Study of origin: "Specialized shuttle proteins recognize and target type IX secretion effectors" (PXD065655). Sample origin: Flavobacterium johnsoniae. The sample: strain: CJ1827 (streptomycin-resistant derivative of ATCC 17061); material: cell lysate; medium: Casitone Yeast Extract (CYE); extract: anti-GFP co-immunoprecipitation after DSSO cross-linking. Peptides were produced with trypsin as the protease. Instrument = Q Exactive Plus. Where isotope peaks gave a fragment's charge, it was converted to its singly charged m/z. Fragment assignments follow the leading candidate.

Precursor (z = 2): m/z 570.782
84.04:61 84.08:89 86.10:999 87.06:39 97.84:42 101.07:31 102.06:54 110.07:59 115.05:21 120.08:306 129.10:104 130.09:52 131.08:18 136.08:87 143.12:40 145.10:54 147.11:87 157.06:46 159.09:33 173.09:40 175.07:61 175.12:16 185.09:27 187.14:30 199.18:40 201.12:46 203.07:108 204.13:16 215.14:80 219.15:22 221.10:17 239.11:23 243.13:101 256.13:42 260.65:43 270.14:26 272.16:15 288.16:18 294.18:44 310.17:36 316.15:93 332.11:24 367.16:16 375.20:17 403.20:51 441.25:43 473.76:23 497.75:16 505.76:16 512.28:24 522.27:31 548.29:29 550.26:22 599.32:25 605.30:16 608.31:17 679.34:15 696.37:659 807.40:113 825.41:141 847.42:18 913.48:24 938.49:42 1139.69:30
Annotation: y1+ 147.11 | y2+ 294.18 | y3+ 441.25 | y4+ 512.28 | y5+ 599.32 | y6+ 696.37 | y7+ 825.41 | y8+ 938.49 | b2+ 203.07 | b3+ 316.15 | y1-H2O+ 129.10 | y1-NH3+ 130.09 | y6-NH3+ 679.34 | y7-H2O+ 807.40 | a2+ 175.07 | a3+ 288.16 | PS internal 185.09 | IE-CO internal 215.14 | IE internal 243.13 | PSA internal 256.13 | PSAF internal 403.20 | PSAFF internal 550.26 | imm(E-H2O) 84.04 | imm(K-NH3) 84.08 | imm(L/I) 86.10 | imm(E) 102.06 | imm(F) 120.08
Proposed sequence: SDIEPSAFFK (confidence 99%)
Modifications: none | Elemental formula: C53H77N11O17 | Intensity explained: 76% | Bond coverage: 8 of 9 | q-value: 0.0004 | Protein match: Predicted metalloprotease, contains C-terminal PDZ domain (SAMN05444388_105107, A0A1M5NS18) | Location: 525-534 | Stretches of unproven order: S1-D2